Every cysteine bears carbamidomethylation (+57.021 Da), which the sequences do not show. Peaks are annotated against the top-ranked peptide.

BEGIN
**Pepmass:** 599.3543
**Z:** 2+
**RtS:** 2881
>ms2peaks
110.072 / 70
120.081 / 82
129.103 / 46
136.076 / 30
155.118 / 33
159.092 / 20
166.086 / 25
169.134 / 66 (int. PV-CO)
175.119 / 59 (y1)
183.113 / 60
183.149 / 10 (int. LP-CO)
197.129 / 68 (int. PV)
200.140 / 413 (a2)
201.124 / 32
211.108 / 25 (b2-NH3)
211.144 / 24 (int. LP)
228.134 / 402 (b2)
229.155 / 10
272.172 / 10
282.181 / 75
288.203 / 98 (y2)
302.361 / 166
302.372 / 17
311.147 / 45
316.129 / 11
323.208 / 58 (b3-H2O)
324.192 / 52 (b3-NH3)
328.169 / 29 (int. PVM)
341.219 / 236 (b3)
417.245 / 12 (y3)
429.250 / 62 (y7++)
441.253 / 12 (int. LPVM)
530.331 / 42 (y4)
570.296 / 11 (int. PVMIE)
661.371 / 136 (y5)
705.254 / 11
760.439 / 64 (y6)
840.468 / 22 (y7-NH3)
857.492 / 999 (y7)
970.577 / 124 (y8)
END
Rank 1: NLLPVMIELR (confidence 99%)
Chemical formula: C54H96N14O14S
Theoretical neutral mass: 1196.6951 Da
Explained intensity: 80%
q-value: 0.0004
Source protein: NADH-quinone oxidoreductase subunit C (nuoC, Q5ZRU0)
Location: 37-46
Observed mass: 1196.694 Da
Cleavage: one end was not made by the enzyme
Order not fixed by the main ion series: N1-L2

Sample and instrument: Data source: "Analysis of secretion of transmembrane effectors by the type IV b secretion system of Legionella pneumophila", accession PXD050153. Sampled organism(s): Legionella pneumophila. Proteolysis was carried out with trypsin. Spectra were acquired by HCD fragmentation; the instrument was Q Exactive.